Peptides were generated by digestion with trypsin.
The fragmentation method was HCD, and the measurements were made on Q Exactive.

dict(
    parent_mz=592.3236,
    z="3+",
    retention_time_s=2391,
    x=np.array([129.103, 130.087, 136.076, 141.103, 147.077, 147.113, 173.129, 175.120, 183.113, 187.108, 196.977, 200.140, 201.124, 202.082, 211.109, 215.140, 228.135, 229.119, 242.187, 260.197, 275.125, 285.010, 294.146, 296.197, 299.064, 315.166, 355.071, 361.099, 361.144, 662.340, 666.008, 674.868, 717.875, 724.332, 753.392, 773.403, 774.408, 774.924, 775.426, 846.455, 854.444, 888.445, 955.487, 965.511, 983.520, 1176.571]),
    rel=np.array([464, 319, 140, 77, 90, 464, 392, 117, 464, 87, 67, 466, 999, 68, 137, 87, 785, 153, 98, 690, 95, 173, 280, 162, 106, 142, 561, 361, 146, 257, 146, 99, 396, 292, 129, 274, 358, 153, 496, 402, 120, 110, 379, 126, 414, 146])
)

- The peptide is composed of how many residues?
  It has 16 residues.

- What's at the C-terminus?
  Lysine [K].

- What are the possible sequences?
  LNISNLHHAISEADLK, probability 0.99

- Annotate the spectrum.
  129.103: y1-H2O, 130.087: y1-NH3, 147.113: y1, 173.129: internal IS-CO, 183.113: internal IS-H2O, 200.140: a2, 201.124: internal IS, 202.082: internal SN, 211.109: b2-NH3, 228.135: b2, 229.119: internal DL, 242.187: y2-H2O, 260.197: y2, 275.125: internal HH, 315.166: internal NIS, 662.340: y6, 717.875: y13²⁺, 774.408: y14²⁺, 775.426: y7, 846.455: y8, 965.511: y9-H2O, 983.520: y9

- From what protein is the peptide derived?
  RNA-binding region RNP-1 domain-containing protein (DDB_G0285361, Q54NB4), residues 243 to 258.

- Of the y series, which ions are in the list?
  y1, y2, y6, y7, y8, y9, y13 and y14.